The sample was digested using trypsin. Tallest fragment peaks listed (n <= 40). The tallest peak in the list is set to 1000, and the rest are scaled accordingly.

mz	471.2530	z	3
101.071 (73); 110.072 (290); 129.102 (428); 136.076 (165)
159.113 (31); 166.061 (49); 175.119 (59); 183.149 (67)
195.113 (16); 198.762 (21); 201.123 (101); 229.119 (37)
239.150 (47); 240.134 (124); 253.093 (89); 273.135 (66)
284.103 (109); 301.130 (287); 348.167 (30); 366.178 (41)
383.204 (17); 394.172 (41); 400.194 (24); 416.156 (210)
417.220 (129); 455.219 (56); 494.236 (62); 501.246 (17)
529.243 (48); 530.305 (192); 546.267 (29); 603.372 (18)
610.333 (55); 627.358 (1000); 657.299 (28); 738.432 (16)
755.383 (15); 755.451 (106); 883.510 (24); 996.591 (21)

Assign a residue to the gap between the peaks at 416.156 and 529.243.
Difference 113.087, in line with leucine or isoleucine (L/I) (residue mass 113.084).

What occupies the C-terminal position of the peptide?
Arginine (R).

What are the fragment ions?
y1 +R = 175.119, y3 +NQ = 417.220, y4 +L = 530.305, y5 +P = 627.358, y6 +K = 755.451, y7 +Q = 883.510, y8 +L = 996.591, b2 +YH = 301.130, b3 +D = 416.156, b4 +L = 529.243, b5 +Q = 657.299, y3-17 = 400.194, y5-17 = 610.333, y6-17 = 738.432, a2 = 273.135, a4 = 501.246, DL-28 internal = 201.123, DL internal = 229.119, HD internal = 253.093, HDL internal = 366.178, HDLQ internal = 494.236, immonium Q = 101.071, immonium H = 110.072, immonium Y = 136.076

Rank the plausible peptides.
1) YHDLQKPLNQR: high

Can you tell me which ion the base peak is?
At m/z 627.358: y5, corresponding to the last 5 residues (PLNQR), charge 1+.

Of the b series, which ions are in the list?
b2, b3, b4 and b5.

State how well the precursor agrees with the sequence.
The computed m/z is 471.2529; the error is therefore +0.3 ppm.